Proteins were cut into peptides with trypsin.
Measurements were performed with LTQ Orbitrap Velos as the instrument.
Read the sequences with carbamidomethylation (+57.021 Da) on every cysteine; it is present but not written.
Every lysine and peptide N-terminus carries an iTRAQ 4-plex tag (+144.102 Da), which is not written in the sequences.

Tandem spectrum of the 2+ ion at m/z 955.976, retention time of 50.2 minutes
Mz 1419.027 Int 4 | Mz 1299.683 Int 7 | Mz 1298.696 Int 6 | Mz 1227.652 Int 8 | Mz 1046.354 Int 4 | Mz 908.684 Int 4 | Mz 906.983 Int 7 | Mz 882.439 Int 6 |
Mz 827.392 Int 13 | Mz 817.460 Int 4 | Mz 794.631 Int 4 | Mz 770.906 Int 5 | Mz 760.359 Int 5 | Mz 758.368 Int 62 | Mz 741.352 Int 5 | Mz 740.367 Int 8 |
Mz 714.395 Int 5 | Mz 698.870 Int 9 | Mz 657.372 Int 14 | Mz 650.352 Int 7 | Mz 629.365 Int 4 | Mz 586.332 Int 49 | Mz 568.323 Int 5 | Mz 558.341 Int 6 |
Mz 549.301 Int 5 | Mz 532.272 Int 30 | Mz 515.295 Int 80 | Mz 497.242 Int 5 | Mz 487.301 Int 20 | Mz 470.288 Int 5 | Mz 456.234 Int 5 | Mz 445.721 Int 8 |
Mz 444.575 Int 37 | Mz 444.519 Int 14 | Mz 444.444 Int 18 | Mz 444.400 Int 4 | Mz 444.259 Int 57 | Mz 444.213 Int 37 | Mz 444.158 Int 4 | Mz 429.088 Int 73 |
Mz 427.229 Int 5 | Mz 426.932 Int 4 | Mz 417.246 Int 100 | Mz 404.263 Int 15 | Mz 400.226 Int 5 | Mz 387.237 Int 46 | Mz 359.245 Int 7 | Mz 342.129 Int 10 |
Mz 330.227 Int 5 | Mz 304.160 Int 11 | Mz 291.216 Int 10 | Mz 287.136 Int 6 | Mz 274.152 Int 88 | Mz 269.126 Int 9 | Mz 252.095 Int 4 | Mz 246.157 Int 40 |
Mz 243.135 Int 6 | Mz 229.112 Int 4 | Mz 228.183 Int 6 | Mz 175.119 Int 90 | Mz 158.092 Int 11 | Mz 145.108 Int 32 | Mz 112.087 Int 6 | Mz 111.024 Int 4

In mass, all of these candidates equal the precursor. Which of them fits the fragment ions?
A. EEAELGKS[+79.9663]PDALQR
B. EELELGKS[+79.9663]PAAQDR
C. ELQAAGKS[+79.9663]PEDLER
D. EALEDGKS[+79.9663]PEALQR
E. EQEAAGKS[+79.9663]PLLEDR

C (ELQAAGKS[+79.9663]PEDLER).

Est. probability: 99%
Matched peaks:
ion	m/z
imm(R-NH3)	112.09
whole tag	145.11
y1-NH3	158.09
y1	175.12
internal-LE	243.14
a1	246.16
b1	274.15
y2-NH3	287.14
y2	304.16
internal-GK	330.23
internal-PED	342.13
a2	359.25
b2	387.24
y3	417.25
a3	487.30
b3	515.30
y4	532.27
a4	558.34
b4-H2O	568.32
b4	586.33
a5	629.37
b5	657.37
b11-H3PO4++	698.87
b6	714.40
y6	758.37
y7-H3PO4	827.39
precursor-H3PO4++	906.98
y10-H3PO4	1227.65